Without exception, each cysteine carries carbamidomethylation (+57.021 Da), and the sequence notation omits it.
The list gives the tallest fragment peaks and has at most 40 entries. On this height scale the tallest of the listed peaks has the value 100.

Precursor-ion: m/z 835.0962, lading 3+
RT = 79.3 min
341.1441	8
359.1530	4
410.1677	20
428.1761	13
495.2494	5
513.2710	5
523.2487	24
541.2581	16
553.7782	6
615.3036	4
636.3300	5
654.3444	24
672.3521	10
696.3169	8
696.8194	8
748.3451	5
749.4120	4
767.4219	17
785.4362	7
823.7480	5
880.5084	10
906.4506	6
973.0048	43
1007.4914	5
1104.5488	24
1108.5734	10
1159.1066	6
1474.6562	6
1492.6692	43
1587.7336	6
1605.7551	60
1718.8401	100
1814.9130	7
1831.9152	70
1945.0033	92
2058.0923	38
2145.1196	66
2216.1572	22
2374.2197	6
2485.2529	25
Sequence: EGTASILILLTDGDPTTGETNKEK
Reliability: 0.99
Lower-ranked matches: none
Error: -1.3 ppm | Explained intensity: 87% | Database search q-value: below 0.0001 | Observed mass: 2502.267 Da
Fragment annotation: 906.4506 = y8 | 1007.4914 = y9 | 1104.5488 = y10 | 696.3169 = y13^2 | 1492.6692 = y14 | 1605.7551 = y15 | 1718.8401 = y16 | 1831.9152 = y17 | 1945.0033 = y18 | 973.0048 = y18^2 | 2058.0923 = y19 | 2145.1196 = y20 | 2216.1572 = y21 | 1108.5734 = y21^2 | 1159.1066 = y22^2 | 2374.2197 = y23 | 359.1530 = b4 | 672.3521 = b7 | 785.4362 = b8 | 495.2494 = y9-H2O^2 | 1474.6562 = y14-H2O | 1587.7336 = y15-H2O | 341.1441 = b4-H2O | 428.1761 = b5-H2O | 541.2581 = b6-H2O | 654.3444 = b7-H2O | 767.4219 = b8-H2O | 880.5084 = b9-H2O | 696.8194 = y13^2+i

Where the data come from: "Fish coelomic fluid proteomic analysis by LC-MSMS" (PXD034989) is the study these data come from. Cleavage enzyme: trypsin. Measurements were performed with timsTOF Pro as the instrument.